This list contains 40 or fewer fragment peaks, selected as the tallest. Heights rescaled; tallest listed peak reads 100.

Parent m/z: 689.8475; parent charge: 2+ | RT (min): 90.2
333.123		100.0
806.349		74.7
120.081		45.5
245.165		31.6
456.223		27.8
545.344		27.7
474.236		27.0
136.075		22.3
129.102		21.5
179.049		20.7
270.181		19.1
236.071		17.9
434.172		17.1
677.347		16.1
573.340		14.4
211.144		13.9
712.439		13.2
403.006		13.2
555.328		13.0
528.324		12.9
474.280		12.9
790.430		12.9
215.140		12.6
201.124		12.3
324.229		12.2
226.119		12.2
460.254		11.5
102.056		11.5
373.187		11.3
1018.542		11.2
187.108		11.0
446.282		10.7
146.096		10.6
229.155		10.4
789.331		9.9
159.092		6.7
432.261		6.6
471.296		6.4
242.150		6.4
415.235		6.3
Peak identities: 179.049 [y1]; 236.071 [y2]; 333.123 [y3]; 434.172 [y4]; 806.349 [y8]; 270.181 [b3]; 573.340 [b6]; 555.328 [b6-H2O]; 129.102 [a2]; 545.344 [a6]; 226.119 [int. PGA]; 373.187 [int. PGAF]; 474.236 [int. PGAFT]; 120.081 [imm. F]
Proposed peptide: GVLFGVPGAFTPGC[+57.0215] (very strong, 99%)
Precursor error: +3.9 ppm | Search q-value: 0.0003 | Taxon: Homo sapiens

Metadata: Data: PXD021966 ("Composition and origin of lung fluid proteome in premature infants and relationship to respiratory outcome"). The biological material was derived from Homo sapiens. Global proteomics of tracheal aspirate and plasma from intubated extremely premature infants with lung injury, to find the composition and origin of lung fluid proteins and candidate biomarkers of later respiratory outcome. This deposit contains tracheal aspirate and plasma runs from different infants. The sample: material: tracheal aspirate; clinical group: intubated premature infant with lung injury. Proteolytic enzyme: trypsin. Peptides were fragmented with HCD and the spectra were recorded on Q Exactive.